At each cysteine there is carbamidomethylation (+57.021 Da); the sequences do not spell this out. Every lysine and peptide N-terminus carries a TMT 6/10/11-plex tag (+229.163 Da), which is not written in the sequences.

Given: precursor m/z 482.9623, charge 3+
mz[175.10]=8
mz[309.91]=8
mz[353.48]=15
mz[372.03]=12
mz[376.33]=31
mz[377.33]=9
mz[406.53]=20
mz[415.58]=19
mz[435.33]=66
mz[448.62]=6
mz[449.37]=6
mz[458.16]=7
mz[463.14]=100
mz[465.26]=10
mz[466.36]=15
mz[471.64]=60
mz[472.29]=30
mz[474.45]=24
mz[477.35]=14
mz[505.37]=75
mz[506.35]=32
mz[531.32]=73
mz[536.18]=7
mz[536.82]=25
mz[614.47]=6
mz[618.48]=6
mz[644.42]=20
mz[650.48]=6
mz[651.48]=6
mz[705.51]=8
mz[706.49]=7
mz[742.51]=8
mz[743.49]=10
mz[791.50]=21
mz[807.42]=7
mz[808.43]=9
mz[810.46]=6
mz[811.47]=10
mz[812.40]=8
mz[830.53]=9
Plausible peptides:
1. VWVQSLEK: 0.99
Mods: only the fixed ones
Mass error: +0.2 ppm
Protein: Cyclic AMP-dependent transcription factor ATF-2 (ATF2, P15336)
Protein's organism: Homo sapiens
Neutral mass: 1445.865 Da
Peak assignments: 376.33 [y1 +K], 505.37 [y2 +E], 618.48 [y3 +L], 309.91 [y3^2], 705.51 [y4 +S], 353.48 [y4^2], 614.47 [b3 +VWV], 742.51 [b4 +Q], 372.03 [b4^2], 415.58 [b5^2 +S], 471.64 [b6^2 +L], 536.18 [b7^2 +E], 811.47 [b5-18], 406.53 [b5-18^2], 463.14 [b6-18^2], 477.35 [p-18^3], 377.33 [y1 isotope], 506.35 [y2 isotope]

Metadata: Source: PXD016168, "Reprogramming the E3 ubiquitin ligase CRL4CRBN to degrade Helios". The biological material was derived from Homo sapiens. Recorded for this sample: run type: fraction series; strain: Jurkat; material: cells; health: T-cell acute lymphoblastic leukemia cell line; time: 4 hours; tmt channels: vehicle (DMSO) x3, ALV1 1 µM, ALV2 1 µM; fraction: 10. Digestion of the proteins employed trypsin. Instrument used: Orbitrap Fusion Lumos. Fragmentation used: CID. Expect fragment mass errors of up to 0.5 m/z.